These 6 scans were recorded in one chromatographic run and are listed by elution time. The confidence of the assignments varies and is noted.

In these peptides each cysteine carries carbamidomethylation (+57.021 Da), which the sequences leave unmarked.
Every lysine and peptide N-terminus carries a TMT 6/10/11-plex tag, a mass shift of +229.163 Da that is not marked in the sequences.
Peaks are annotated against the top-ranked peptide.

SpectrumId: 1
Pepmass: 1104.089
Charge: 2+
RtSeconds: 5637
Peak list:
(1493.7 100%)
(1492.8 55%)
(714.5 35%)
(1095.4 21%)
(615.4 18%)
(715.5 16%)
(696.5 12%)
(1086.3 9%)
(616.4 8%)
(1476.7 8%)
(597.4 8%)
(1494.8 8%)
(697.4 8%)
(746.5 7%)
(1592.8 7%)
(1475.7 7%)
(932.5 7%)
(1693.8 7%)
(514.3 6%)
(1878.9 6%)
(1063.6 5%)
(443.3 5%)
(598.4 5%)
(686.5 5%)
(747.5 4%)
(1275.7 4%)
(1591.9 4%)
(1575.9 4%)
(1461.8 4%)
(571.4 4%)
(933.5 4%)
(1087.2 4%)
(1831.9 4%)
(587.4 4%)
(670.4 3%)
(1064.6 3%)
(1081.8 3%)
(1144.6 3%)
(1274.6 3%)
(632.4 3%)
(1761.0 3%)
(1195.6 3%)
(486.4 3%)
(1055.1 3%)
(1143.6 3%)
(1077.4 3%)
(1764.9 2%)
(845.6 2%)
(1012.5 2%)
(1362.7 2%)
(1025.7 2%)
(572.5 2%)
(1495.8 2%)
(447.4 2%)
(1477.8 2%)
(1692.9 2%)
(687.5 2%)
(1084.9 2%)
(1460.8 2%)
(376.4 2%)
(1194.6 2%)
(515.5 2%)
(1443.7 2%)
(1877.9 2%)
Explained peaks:
- 376.4: y1 +K
- 447.4: y2 +A
- 632.4: y4 +GQ
- 746.5: y5 +N
- 845.6: y6 +V
- 932.5: y7 +S
- 1063.6: y8 +M
- 1194.6: y9 +M
- 1493.7: y12 +PSN[Deamidated]
- 1592.8: y13 +V
- 1693.8: y14 +T
- 1764.9: y15 +A
- 1878.9: y16 +N
- 443.3: b2 +VN
- 514.3: b3 +A
- 615.4: b4 +T
- 714.5: b5 +V
- 1144.6: b9
- 1275.7: b10 +M
- 1362.7: b11 +S
- 1461.8: b12 +V
- 1761.0: b15 +NGQ
- 1831.9: b16 +A
- 1475.7: y12-H2O
- 1476.7: y12-NH3
- 597.4: b4-H2O
- 696.5: b5-H2O
- 1443.7: b12-H2O
- 486.4: a3
- 587.4: a4
- 686.5: a5
- 1095.4: p-H2O++
- 515.5: b3 13C
- 616.4: b4 13C
- 715.5: b5 13C
- 933.5: y7 13C
- 1064.6: y8 13C
- 1477.8: y12-NH3 13C
- 1494.8: y12 13C
Best hit: VNATVPSN[Deamidated]MMSVNGQAK, 75%; VNATVPSNMMSVN[Deamidated]GQAK, 10%
Organism: Homo sapiens

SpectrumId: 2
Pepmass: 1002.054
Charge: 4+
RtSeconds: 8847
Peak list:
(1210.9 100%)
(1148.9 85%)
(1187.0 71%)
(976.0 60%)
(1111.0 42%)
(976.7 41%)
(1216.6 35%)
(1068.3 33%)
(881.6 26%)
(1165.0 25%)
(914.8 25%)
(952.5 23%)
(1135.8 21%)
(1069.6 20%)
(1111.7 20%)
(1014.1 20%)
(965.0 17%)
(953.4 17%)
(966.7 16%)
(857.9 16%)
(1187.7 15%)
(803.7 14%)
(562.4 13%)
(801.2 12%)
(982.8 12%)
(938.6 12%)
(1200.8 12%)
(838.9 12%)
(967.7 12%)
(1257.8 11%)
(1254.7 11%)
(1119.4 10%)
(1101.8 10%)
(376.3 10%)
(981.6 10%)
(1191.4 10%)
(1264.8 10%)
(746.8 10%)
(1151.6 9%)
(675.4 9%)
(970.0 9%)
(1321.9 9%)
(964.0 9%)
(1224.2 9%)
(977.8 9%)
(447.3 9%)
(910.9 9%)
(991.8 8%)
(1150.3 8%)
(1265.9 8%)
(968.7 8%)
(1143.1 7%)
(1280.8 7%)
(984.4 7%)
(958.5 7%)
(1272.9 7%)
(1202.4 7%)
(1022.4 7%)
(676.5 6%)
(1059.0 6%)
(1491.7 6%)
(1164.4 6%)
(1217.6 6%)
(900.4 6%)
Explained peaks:
- 376.3: y1 +K
- 447.3: y2 +A
- 562.4: y3 +D
- 675.4: y4 +L
- 966.7: y6 +YQ
- 1264.8: y9 +NAL
- 1491.7: y12 +GAV
- 991.8: b14++
- 1069.6: b16++ +GV
- 1119.4: b17++ +V
- 1200.8: b18++ +Y
- 801.2: b18+++
- 838.9: b19+++ +L
- 857.9: b20+++ +G
- 881.6: b21+++ +A
- 952.5: b23+++ +VN
- 976.0: b24+++ +A
- 1111.0: b27+++ +LYQ
- 1187.0: b29+++ +LD
- 746.8: b17+++ or y12++
- 803.7: y5 or b3
- 1068.3: y28+++ or b26+++
- 967.7: y6 13C
- 1265.9: y9 13C
Best hit: SEKELNHLAVDEASGVVYLGAVNALYQLDAK as its M+1 isotope, 98%
Explained intensity: 41% | Backbone bonds with an ion: 15 of 30 | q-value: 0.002 | Organism: Homo sapiens

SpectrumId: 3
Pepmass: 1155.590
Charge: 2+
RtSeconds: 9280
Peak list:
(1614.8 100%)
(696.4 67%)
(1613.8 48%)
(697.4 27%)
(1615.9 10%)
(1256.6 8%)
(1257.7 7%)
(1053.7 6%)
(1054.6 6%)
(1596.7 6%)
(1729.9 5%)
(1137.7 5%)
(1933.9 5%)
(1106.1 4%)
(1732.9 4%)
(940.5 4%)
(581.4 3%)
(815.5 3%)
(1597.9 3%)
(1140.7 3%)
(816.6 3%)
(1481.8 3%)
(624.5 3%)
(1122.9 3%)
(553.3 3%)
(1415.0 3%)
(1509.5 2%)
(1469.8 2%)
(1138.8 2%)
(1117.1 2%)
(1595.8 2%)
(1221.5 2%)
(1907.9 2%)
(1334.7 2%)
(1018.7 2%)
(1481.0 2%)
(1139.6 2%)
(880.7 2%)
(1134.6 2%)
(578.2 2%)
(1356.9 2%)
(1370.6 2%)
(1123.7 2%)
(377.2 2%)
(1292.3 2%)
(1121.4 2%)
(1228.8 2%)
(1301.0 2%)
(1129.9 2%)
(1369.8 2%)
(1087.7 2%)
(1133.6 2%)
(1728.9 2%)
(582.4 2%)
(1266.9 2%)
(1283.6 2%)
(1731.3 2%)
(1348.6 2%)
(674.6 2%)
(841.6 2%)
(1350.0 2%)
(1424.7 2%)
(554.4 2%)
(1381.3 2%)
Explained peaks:
- 1370.6: y11
- 1614.8: y13 +PF
- 1729.9: y14 +D
- 1933.9: y16 +GF
- 377.2: b1 +F
- 581.4: b3 +GF
- 696.4: b4 +D
- 940.5: b6 +PF
- 1053.7: b7 +I
- 1140.7: b8 +S
- 1356.9: b10 +TN[Deamidated]
- 1469.8: b11 +I
- 1907.9: b14 +QYF
- 553.3: a3
- 1732.9: a13
- 582.4: b3 13C
- 697.4: b4 13C
- 1615.9: y13 13C
Best hit: FGFDPFISTN[Deamidated]IQYFLDR, 85%
Explained intensity: 60% | Backbone bonds with an ion: 9 of 16 | Organism: Homo sapiens

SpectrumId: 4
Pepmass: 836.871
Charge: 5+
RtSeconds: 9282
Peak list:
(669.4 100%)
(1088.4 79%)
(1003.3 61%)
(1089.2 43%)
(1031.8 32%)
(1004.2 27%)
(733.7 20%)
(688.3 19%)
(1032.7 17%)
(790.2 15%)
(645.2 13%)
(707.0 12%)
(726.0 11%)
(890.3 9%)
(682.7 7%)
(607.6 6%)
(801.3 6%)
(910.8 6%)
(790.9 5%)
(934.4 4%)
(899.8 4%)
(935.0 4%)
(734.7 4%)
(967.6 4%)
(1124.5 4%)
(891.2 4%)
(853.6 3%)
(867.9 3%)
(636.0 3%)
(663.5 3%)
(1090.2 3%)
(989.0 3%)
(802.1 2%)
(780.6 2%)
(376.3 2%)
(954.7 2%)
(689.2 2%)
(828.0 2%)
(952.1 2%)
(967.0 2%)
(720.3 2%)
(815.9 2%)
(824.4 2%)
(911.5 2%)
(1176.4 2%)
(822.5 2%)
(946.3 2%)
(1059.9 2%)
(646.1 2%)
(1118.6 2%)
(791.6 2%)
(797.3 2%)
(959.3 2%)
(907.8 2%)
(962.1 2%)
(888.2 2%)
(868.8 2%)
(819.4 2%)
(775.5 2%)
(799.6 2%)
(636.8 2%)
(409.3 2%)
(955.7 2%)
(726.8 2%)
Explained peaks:
- 376.3: y1 +K
- 733.7: y11++
- 790.2: y12++ +L
- 890.3: y14++ +IS
- 1003.3: y16++ +PE
- 707.0: y17+++ +I
- 853.6: b13++
- 1031.8: b16++ +NIE
- 1088.4: b17++ +I
Best hit: IAELEMGLLHLQQNIEIPEISLPIHPM[Oxidation]ITNVAK as its M+1 isotope, 85%
Explained intensity: 39% | Backbone bonds with an ion: 7 of 32 | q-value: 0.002 | Organism: Homo sapiens

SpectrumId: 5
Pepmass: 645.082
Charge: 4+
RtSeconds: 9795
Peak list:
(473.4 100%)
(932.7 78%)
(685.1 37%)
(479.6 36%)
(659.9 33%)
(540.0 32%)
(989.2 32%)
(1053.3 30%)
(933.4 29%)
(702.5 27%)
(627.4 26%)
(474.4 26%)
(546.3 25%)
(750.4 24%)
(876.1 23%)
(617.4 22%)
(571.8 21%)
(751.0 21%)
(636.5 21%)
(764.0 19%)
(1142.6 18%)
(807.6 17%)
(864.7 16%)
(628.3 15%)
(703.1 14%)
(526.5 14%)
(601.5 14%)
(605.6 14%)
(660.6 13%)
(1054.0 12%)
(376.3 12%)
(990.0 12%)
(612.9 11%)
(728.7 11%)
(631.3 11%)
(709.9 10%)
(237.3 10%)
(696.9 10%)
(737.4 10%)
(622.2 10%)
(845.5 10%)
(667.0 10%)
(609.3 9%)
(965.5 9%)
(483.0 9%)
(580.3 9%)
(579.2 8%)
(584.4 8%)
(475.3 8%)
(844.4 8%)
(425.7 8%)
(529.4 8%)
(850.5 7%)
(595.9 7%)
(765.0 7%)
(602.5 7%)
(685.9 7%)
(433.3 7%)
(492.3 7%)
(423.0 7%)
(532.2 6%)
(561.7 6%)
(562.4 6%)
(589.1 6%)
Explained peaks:
- 376.3: y1 +K
- 473.4: y2 +P
- 237.3: y2++
- 601.5: y3 +Q
- 483.0: y6++ +D[Cation:Na]IL
- 526.5: y7++ +S
- 561.7: y8++ +A
- 627.4: y9++ +M
- 685.1: y10++ +D
- 750.4: y11++ +M
- 864.7: y13++ +DL
- 609.3: b3 +MFT
- 737.4: b5 +AG
- 850.5: b6 +I
- 425.7: b6++
- 965.5: b7 +D
- 540.0: b8++ +L
- 605.6: b9++ +M
- 728.7: b11++ +DM
- 764.0: b12++ +A
- 876.1: b14++ +SD[Cation:Na]
- 932.7: b15++ +I
- 989.2: b16++ +L
- 1053.3: b17++ +Q
- 474.4: y2 13C
- 602.5: y3 13C
Best hit: MFTAGIDLMDMASDILQPK with a sodium ion in place of a proton (+21.982 Da); the site is not settled, 90%
Organism: Homo sapiens

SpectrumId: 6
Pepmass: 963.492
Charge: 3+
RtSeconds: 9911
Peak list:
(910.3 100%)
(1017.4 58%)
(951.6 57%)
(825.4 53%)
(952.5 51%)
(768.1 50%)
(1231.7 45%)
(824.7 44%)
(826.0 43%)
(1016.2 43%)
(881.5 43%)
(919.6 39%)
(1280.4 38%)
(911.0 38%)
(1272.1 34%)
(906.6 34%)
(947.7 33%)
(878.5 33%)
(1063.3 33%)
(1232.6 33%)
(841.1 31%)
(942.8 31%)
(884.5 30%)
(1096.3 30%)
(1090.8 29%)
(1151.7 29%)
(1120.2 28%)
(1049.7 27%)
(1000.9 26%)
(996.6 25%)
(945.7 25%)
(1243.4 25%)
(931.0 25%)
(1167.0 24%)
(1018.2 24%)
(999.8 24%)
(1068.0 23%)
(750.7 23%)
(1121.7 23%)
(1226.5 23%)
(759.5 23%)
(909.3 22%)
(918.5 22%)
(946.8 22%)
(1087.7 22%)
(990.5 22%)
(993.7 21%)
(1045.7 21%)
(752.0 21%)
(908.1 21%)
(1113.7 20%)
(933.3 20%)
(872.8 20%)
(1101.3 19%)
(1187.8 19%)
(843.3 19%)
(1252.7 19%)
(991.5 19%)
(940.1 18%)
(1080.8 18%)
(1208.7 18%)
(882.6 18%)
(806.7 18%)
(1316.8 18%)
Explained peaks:
- 759.5: y6
- 1121.7: y9 +TFN
- 1208.7: y10 +S
- 1151.7: y20++
- 918.5: b7
- 1017.4: b8 +V
- 841.1: b14++
- 884.5: b15++ +S
- 768.1: b13-H2O++
- 1018.2: b8 13C
Best hit: N[Deamidated]GQGFALVYSITAQSTFNDLQDLR, 50%

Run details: The biological material was derived from Homo sapiens. The proteins were cleaved with trypsin. Acquisition: CID on Orbitrap Fusion Lumos. Fragment masses are of low resolution, good to about 0.5 m/z.